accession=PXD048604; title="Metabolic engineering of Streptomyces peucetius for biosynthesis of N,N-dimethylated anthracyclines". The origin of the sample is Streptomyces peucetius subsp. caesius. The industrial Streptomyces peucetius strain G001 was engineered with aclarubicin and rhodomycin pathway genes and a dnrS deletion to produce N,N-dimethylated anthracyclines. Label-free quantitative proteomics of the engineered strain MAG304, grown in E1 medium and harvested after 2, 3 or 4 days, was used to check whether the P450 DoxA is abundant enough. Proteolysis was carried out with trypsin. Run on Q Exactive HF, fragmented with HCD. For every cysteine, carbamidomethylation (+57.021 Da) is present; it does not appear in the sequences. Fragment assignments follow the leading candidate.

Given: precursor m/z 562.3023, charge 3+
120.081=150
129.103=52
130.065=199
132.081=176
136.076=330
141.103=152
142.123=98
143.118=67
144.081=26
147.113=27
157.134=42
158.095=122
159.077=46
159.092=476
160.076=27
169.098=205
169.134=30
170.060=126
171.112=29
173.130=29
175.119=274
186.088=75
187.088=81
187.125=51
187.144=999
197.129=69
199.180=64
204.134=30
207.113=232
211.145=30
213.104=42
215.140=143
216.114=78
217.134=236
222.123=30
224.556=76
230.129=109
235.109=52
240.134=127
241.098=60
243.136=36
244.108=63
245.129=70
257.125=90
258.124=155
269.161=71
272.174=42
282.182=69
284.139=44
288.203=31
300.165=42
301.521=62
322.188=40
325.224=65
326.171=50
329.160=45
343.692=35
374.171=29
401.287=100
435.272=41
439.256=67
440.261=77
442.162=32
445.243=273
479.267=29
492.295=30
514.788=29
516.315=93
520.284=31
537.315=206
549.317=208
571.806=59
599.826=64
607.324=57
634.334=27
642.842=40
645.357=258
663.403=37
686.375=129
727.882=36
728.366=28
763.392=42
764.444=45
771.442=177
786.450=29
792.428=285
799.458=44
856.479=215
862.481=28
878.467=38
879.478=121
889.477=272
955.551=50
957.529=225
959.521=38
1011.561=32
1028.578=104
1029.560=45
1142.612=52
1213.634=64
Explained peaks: y1 = 175.119 | y2 = 322.188 | y3 = 435.272 | y4 = 549.317 | y5 = 686.375 | y5^2 = 343.692 | y6 = 799.458 | y7 = 856.479 | y8 = 957.529 | y8^2 = 479.267 | y9 = 1028.578 | y9^2 = 514.788 | y10 = 1142.612 | y10^2 = 571.806 | y11 = 1213.634 | y11^2 = 607.324 | y12^2 = 642.842 | y14^2 = 792.428 | b2 = 215.140 | b7 = 728.366 | y1-NH3 = 158.095 | y12-NH3^2 = 634.334 | b2-H2O = 197.129 | a2 = 187.144 | internal-AAN = 257.125 | internal-WAA = 329.160 | immonium F = 120.081 | immonium W = 159.092
Putative peptide: TIWAANATGLHNLFR
Match probability: 99%
PTMs: none
Formula: C77H117N23O20
Monoisotopic mass: 1683.8845 Da
Mass error: +0.3 ppm
Share of listed intensity explained: 40%
Bond coverage: 14 of 14
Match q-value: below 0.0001
Source protein: DNA polymerase III subunit alpha (dnaE, A0ABY6I3P7)
Protein positions: 105-119
Taxon: Streptomyces peucetius
Neutral mass: 1683.885 Da